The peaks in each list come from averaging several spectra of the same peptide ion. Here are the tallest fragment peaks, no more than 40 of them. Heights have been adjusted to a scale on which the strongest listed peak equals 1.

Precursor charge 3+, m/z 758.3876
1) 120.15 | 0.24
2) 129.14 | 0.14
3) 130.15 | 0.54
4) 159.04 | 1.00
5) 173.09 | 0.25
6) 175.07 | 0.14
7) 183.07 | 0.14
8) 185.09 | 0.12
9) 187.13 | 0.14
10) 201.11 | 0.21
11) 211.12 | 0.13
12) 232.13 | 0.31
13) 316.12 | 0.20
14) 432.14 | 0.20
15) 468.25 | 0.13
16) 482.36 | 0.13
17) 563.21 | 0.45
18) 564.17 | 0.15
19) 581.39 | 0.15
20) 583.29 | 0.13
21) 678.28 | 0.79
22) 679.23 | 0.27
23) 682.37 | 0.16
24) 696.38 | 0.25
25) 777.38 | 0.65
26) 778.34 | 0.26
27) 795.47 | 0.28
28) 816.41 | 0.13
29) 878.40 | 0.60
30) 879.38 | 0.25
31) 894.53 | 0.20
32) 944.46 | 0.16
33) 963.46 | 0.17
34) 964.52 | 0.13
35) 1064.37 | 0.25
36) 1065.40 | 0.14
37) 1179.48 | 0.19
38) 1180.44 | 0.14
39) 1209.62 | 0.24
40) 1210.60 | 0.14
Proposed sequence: LPLTGVDVVSLDWTVDMAEGR 0.99
Elemental formula: C100H161N25O33S
Monoisotopic mass: 2272.1409 Da
Share of listed intensity explained: 72%
Cleavages seen: 14 of 20
Protein: Uroporphyrinogen decarboxylase, chloroplastic (LES22, O81220)
Protein positions: 303-323
Protein's organism: Zea mays
Ion assignments: 159.04 [W immonium]; 175.07 [y1]; 183.07 [a2]; 211.12 [b2]; 232.13 [y2]; 432.14 [y4]; 482.36 [b5 or b10-H2O 2+]; 563.21 [y5]; 564.17 [y5 isotope]; 581.39 [b6]; 678.28 [y6]; 679.23 [y6 isotope]; 696.38 [b7]; 777.38 [y7]; 778.34 [y7 isotope]; 795.47 [b8]; 878.40 [y8]; 879.38 [y8 isotope]; 894.53 [b9]; 1064.37 [y9]; 1065.40 [y9 isotope]; 1179.48 [y10]; 1180.44 [y10 isotope]; 1209.62 [b12]; 1210.60 [b12 isotope]

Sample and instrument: The material is from Zea mays. The technique used to fragment the peptides was HCD. The fragment scans are low resolution (about ±0.5 m/z).